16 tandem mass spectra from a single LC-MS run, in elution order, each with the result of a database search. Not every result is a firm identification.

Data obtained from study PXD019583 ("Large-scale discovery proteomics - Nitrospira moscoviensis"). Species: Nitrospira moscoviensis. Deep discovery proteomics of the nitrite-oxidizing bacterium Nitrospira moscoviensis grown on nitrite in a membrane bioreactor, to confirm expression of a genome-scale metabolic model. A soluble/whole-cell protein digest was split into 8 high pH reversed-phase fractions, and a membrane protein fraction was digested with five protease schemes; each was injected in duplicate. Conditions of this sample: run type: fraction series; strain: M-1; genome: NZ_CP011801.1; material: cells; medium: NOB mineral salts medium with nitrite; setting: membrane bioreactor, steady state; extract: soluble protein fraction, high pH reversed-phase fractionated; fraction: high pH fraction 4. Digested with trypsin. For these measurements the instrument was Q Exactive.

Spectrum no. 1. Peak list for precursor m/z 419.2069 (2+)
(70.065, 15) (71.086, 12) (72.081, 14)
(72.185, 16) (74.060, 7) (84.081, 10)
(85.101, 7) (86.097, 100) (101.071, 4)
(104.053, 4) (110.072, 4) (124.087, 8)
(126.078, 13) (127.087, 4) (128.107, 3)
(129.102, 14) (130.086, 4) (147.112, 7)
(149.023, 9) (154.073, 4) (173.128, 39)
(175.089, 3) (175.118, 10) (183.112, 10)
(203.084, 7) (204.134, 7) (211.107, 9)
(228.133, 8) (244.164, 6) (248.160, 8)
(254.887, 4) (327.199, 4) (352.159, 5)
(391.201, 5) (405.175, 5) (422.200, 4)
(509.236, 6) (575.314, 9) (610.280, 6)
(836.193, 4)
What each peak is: y1 +K = 147.112, y2 +G = 204.134, y3 +W[Dioxidation] = 422.200, y4 +S = 509.236, y5 +T = 610.280, b2 +LN = 228.133, y1-18 = 129.102, y1-17 = 130.086, y3-17 = 405.175, b2-17 = 211.107, imm(T) = 74.060, imm(K-17) = 84.081, imm(L/I) = 86.097
ID: LNTSW[Dioxidation]GK, probability 90%
Share of listed intensity explained: 45% | Stretches of unproven order: L1-N2

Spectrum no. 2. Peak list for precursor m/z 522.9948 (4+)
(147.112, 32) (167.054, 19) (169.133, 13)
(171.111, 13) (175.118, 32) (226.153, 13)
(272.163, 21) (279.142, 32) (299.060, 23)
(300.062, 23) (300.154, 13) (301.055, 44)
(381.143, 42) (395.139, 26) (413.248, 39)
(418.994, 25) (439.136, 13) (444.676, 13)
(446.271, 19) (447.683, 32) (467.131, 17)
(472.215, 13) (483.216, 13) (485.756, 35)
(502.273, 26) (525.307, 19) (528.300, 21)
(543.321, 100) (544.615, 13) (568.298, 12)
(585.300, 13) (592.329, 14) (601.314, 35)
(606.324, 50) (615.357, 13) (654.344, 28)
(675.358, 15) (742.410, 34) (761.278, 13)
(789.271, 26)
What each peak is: y1 +R = 175.118, y4 +TGL = 446.271, y5 +P = 543.321, y5^2 = 272.163, y8^2 +GPK = 413.248, y11^2 +FND = 601.314, b4 = 467.131, b7 +QGH = 789.271, b7^2 = 395.139, b8^2 +V = 444.676, y5-18 = 525.307, a4 = 439.136, a7 = 761.278
ID: C[Pyro-carbamidomethyl]EGHQGHVFNDGPKPTGLR, probability 35%

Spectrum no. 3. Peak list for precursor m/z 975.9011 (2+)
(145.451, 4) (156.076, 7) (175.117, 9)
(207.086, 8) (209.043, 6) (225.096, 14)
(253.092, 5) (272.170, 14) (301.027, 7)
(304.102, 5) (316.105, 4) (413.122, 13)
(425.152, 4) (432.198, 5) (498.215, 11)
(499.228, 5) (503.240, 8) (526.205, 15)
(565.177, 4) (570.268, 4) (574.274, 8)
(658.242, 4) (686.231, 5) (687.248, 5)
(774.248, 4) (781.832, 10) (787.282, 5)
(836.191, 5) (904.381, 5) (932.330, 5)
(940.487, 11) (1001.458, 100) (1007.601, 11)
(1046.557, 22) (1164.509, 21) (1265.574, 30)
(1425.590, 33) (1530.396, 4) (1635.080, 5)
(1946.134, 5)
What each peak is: y1 +R = 175.117, y2 +P = 272.170, y3 +C[Carbamidomethyl] = 432.198, y4 +A = 503.240, y5 +A = 574.274, y9 = 1001.458, y10 +Y = 1164.509, y11 +T = 1265.574, y12 +C[Carbamidomethyl] = 1425.590, y13^2 +H = 781.832, b4 = 526.205, b5 +C[Carbamidomethyl] = 686.231, b6 +T = 787.282, b7-18 = 932.330, a5 = 658.242, internal-N[Deamidated]H-28 = 225.096, internal-N[Deamidated]H = 253.092, internal-C[Carbamidomethyl]N[Deamidated]H = 413.122, internal-PGC[Carbamidomethyl]LA = 499.228, internal-PGC[Carbamidomethyl]LAA = 570.268
ID: IC[Carbamidomethyl]N[Deamidated]HC[Carbamidomethyl]TYPGC[Carbamidomethyl]LAAC[Carbamidomethyl]PR, probability 95%
Share of listed intensity explained: 70% | Stretches of unproven order: I1-N3, P8-L11

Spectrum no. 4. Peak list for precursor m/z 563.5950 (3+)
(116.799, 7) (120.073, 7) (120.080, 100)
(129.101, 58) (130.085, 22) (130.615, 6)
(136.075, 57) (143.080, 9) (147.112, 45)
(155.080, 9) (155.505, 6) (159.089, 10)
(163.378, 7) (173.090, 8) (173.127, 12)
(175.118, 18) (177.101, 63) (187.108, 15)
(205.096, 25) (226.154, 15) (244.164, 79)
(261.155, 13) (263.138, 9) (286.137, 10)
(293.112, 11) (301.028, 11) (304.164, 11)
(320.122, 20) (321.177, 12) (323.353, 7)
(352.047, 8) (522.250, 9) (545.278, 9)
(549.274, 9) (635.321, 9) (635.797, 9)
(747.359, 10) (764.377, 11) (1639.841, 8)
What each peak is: y1 +K = 147.112, y3 +SS = 321.177, y5 +PM = 549.274, y7 +PT = 747.359, b2 +GF = 205.096, b3 +D = 320.122, y1-18 = 129.101, y1-17 = 130.085, a2 = 177.101, internal-AA = 143.080, internal-GP = 155.080, internal-DVA = 286.137, imm(F) = 120.080
ID: GFDVAAADHGPTPMSSK with an M+1 precursor, probability 90%
Share of listed intensity explained: 51% | Source protein: Putative Histidine kinase family (NITMOv2_2701, A0A0K2GER9) | Location: 445-461 | Stretches of unproven order: G1-F2, V4-G10, P11-T12, P13-M14

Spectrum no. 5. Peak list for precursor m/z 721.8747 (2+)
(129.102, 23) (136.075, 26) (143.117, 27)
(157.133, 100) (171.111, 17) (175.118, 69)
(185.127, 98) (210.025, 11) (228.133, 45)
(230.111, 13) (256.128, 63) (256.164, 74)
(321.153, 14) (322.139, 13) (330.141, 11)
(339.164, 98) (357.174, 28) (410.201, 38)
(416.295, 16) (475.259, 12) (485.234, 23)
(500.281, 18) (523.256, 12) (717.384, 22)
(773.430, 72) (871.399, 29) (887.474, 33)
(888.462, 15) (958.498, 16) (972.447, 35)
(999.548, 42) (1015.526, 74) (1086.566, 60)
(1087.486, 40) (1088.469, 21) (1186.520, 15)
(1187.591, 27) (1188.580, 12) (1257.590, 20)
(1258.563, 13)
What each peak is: y1 +R = 175.118, y3 +IK = 416.295, y6 +PME = 773.430, y7 +N = 887.474, y9 +GA = 1015.526, y10 +A = 1086.566, b2 +[Formyl]-NI = 256.128, b3 +T = 357.174, b5 +AG = 485.234, b3-18 = 339.164, b4-18 = 410.201, a2 = 228.133, internal-TAG = 230.111
ID: [Formyl]-NITAGANPMEIKR, probability 85%
Share of listed intensity explained: 45% | Source protein: Chaperonin GroEL (groEL, A0A0K2G9S5) | Location: 105-117 | Stretches of unproven order: N1-I2, P8-E10, I11-K12

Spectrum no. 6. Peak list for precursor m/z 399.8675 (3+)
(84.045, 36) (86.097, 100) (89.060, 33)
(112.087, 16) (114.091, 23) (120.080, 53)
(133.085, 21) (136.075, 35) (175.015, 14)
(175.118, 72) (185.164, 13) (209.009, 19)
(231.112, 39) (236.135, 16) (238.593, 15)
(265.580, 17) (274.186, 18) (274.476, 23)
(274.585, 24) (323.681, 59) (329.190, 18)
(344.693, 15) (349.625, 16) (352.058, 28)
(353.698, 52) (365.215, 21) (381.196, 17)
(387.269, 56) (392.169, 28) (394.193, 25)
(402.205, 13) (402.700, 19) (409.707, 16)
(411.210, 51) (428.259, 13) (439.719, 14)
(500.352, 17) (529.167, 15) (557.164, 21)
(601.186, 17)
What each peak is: y1 +R = 175.118, y2 +V = 274.186, y3 +L = 387.269, y4 +I = 500.352, y7^2 +D[Cation:Ca]AP = 411.210, y7^3 = 274.476, b5 = 601.186, y7-18^2 = 402.205, y7-17^2 = 402.700, parent-17^3 = 394.193, imm(Q-17) = 84.045, imm(L/I) = 86.097, imm(R-17) = 112.087, imm(F) = 120.080
ID: QFTDAPILVR, carrying a calcium ion in place of two protons (+37.947 Da) at an undetermined site, probability 90%
Source protein: Putative Nitrite oxidoreductase, alpha subunit (NITMOv2_4538, A0A0K2GJY5) | Location: 380-389

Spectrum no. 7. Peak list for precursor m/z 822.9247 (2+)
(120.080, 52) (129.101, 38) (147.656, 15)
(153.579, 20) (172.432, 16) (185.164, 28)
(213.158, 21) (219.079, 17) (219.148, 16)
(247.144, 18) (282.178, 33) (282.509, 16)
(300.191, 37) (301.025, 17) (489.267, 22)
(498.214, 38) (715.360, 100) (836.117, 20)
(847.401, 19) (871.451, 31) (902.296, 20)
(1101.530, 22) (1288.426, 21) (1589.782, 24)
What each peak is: y4 = 489.267, y6 +PE = 715.360, y8 +GV = 871.451, y10 +TE = 1101.530, b2 +LV = 213.158, b3 +S = 300.191, y1-18 = 129.101, b3-18 = 282.178, a2 = 185.164, internal-SM = 219.079, internal-PEK[Formyl]D = 498.214
ID: LVSMITEGVPEK[Formyl]DAK, probability 35%

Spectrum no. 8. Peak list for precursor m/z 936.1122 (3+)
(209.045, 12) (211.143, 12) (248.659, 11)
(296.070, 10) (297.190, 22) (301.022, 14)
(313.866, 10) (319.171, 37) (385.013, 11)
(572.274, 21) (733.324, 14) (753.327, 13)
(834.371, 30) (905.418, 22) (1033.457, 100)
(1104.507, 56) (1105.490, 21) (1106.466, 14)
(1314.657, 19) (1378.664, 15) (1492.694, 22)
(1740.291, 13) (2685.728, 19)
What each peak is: y3 +GSR = 319.171, y7 = 733.324, y8 +T = 834.371, y9 +A = 905.418, y11 +GA = 1033.457, y12 +A = 1104.507, y14 +PI = 1314.657, b14 = 1378.664, b16 +GG = 1492.694, internal-PI = 211.143
ID: SEGDLAQHSPVGSLGGPIAGAATNGQDGSR, probability 90%
Share of listed intensity explained: 63% | Source protein: Alginate export domain-containing protein (NITMOv2_4425, A0A0K2GIM6) | Location: 264-293 | Stretches of unproven order: S1-L14, P17-I18, G20-A21, N24-D27, G28-R30

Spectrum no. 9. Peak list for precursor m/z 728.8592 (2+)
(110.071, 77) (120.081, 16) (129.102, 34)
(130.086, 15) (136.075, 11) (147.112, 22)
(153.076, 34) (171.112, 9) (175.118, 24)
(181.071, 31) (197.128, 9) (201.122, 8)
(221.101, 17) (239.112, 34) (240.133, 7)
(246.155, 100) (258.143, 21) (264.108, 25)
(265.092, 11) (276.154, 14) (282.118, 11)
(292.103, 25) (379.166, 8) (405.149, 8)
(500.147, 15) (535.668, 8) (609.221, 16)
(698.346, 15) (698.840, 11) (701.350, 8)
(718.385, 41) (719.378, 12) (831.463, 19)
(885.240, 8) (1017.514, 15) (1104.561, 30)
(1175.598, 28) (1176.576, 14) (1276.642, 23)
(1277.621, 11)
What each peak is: y1 +R = 175.118, y2 +A = 246.155, y6 = 718.385, y7 +L = 831.463, y10 +SGE = 1104.561, y11 +A = 1175.598, y12 +T = 1276.642, b1 +[Carbamyl]-H = 181.071, b2 +T = 282.118, b2-18 = 264.108, a1 = 153.076, imm(H) = 110.071, imm(F) = 120.081
ID: [Carbamyl]-HTASGELPLFDAR, probability 90%
Share of listed intensity explained: 54% | Source protein: Putative Nitrite oxidoreductase, cytochrome c containing membrane subunit (NITMOv2_3640, A0A0K2GHE3) | Location: 99-111 | Stretches of unproven order: S4-E6, P8-D11

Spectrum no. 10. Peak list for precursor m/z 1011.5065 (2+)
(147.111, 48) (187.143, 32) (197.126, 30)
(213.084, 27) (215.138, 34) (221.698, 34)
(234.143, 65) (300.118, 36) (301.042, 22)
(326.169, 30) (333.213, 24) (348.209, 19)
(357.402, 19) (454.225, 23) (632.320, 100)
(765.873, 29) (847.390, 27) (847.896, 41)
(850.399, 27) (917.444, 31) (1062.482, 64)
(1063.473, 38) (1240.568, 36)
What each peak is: y1 +K = 147.111, y2 +S = 234.143, y3 +V = 333.213, y6 +PSD = 632.320, y9 +GLD = 917.444, y12 +AHD = 1240.568, y16^2 = 847.390, b2 +LT = 215.138, b2-18 = 197.126, a2 = 187.143, internal-PD = 213.084, internal-DPS = 300.118, internal-IPD = 326.169, internal-PDLQ = 454.225, y16^2 iso1 = 847.896
ID: LTIPDLQAHDGLDPSDVSK with an M+1 precursor, probability 85%
Share of listed intensity explained: 70% | Source protein: Phenylalanine--tRNA ligase alpha subunit (pheS, A0A0K2G826) | Location: 103-121 | Stretches of unproven order: L1-T2, P4-Q7, A8-D10, G11-D13, P14-D16

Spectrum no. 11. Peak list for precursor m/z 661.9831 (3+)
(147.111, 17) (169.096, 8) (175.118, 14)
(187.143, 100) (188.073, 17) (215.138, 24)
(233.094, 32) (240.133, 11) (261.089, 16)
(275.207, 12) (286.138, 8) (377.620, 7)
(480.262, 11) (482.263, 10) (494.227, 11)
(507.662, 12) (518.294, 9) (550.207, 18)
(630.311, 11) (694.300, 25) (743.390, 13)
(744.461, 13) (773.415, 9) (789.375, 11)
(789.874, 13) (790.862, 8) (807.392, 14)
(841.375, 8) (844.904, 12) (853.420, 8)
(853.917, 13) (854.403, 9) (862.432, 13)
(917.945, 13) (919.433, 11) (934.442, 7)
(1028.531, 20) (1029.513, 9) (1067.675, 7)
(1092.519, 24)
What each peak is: y1 +K = 147.111, y2 +K = 275.207, y4 +NE = 518.294, y6 +LI = 744.461, y9 +PLI = 1067.675, y14^2 = 862.432, b2 +ME = 261.089, b15^2 = 919.433, y13-18^2 = 773.415, y14-18^2 = 853.420, y14-17^2 = 853.917, y15-18^2 = 917.945, a2 = 233.094
ID: MEC[Carbamidomethyl]SLEEPLILINEKK + a calcium ion in place of two protons (+37.947 Da) (site open), probability 40%

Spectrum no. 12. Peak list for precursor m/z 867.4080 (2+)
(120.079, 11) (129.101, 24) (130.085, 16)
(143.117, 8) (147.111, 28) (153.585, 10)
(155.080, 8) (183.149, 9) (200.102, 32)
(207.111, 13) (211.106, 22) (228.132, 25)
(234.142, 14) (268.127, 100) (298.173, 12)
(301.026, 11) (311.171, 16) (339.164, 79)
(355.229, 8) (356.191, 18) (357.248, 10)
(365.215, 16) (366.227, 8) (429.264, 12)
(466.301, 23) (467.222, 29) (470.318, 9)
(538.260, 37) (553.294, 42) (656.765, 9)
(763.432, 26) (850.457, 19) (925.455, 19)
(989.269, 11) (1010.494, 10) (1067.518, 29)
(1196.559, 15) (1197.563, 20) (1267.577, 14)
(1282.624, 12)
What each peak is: -
ID: no confident match

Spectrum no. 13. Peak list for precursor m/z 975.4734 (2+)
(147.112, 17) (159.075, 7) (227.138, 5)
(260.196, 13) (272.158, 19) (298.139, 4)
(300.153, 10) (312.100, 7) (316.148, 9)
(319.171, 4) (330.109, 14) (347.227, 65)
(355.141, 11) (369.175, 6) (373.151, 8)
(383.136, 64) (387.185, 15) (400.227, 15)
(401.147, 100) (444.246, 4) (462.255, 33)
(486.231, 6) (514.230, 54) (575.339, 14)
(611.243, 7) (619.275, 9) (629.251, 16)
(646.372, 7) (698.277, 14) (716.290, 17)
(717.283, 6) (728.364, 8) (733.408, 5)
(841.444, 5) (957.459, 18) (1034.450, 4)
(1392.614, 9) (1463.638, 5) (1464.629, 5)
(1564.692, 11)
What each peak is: y4 = 400.227, y7 +AQE = 728.364, y8 +L = 841.444, y12 = 1392.614, y13 +A = 1463.638, y14 +T = 1564.692, b2 +SA = 159.075, b3 +L = 272.158
ID: SALITAC[Carbamidomethyl]DEFLAQEPAGR with an M+1 precursor, probability 90%
Share of listed intensity explained: 12% | Source protein: Uncharacterized protein (NITMOv2_3875, A0A0K2GI12) | Location: 206-223 | Stretches of unproven order: S1-A2, C7-F10, A12-E14, P15-R18

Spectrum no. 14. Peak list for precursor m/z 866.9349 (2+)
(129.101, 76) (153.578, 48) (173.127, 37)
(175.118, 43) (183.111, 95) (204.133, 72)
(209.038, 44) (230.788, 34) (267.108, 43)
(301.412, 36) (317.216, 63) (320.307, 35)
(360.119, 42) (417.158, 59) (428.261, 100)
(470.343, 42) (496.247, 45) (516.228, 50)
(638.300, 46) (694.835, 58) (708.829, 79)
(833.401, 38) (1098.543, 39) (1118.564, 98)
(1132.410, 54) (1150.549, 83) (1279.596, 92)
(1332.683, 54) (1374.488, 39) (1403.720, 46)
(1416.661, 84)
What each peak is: y2 +GK = 204.133, y3 +I = 317.216, y7 = 833.401, y10 +ATI = 1118.564, y12 +DV = 1332.683, y13 +A = 1403.720, b5 = 516.228, b11 = 1150.549, b12 +E = 1279.596, b13 +H = 1416.661, b13^2 = 708.829, y1-18 = 129.101, b2-18 = 183.111, a2 = 173.127, internal-EH = 267.108, internal-TEAD = 417.158
ID: VTEADVATILDEHIGK + a sodium ion in place of a proton (+21.982 Da) (site open), probability 90%
Source protein: 2Fe-2S Ferredoxin (NITMOv2_1739, A0A0K2GBB0) | Location: 79-94

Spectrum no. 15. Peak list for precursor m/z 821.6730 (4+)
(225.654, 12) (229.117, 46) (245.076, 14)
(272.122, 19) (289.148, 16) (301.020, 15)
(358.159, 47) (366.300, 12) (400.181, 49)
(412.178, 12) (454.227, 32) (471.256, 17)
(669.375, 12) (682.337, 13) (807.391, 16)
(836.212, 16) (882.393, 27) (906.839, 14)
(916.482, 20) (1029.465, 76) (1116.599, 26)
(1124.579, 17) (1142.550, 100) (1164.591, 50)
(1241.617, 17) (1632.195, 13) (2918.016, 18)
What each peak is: y9 = 807.391, y12 +PFL = 1164.591, y18^2 = 916.482, b2 +LD = 229.117, b3 +E = 358.159, internal-PDAQ = 412.178, internal-PVEQ = 454.227, internal-PVEQID = 682.337
ID: LDELPVEQIDGEIPDAQKKPFLAGTGTSGTR with an M+1 precursor, probability 60%

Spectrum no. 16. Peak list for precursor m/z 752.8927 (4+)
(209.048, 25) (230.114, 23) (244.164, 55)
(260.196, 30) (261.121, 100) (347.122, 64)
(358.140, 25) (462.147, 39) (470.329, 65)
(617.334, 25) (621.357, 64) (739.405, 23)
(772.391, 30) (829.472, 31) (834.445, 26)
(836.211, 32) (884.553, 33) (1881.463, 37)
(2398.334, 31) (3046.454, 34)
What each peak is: y2 +LK = 260.196, y4 +PI = 470.329, y11^2 = 621.357, b7 = 739.405, y15-18^2 = 834.445
ID: APTAELRPDQKDEDSLPPYSVLDPILK with an M+1 precursor, probability 60%